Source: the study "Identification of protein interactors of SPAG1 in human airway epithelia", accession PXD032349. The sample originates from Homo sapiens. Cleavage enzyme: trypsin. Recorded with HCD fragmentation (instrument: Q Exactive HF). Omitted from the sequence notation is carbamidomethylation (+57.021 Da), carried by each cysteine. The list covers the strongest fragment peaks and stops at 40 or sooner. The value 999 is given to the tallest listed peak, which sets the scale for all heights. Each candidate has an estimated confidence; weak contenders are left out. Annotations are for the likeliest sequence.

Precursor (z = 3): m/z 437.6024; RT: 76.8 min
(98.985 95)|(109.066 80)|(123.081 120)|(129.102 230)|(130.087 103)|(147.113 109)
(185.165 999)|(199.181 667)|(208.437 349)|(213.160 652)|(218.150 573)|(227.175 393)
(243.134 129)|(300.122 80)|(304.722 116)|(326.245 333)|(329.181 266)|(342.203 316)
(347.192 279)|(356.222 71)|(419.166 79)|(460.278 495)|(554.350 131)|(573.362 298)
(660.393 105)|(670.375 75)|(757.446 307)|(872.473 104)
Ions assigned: y1 +K at 147.113, y2 +A at 218.150, y3 +E at 347.192, y4 +I at 460.278, y5 +I at 573.362, y6 +S at 660.393, y7 +P at 757.446, y8 +D at 872.473, b2 +VI at 213.160, b3 +L at 326.245, b5 +LD at 554.350, y1-H2O at 129.102, y1-NH3 at 130.087, y3-H2O at 329.181, a2 at 185.165, internal IL-CO at 199.181, internal IL at 227.175, internal IE at 243.134, internal DPS at 300.122, internal LLD at 342.203, internal IIE at 356.222
Ranked matches:
#1 VILLDPSIIEAK - 0.99
PTMs: none
Calculated monoisotopic mass: 1309.7857 Da
Precursor mass error: -0.3 ppm
Intensity explained: 88%
Cleavages seen: 10 of 11
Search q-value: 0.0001
Protein match: Sperm-associated antigen 1 (SPAG1, Q07617)
Protein's organism: Homo sapiens
Neutral mass: 1309.785 Da
Stretches of unproven order: V1-I2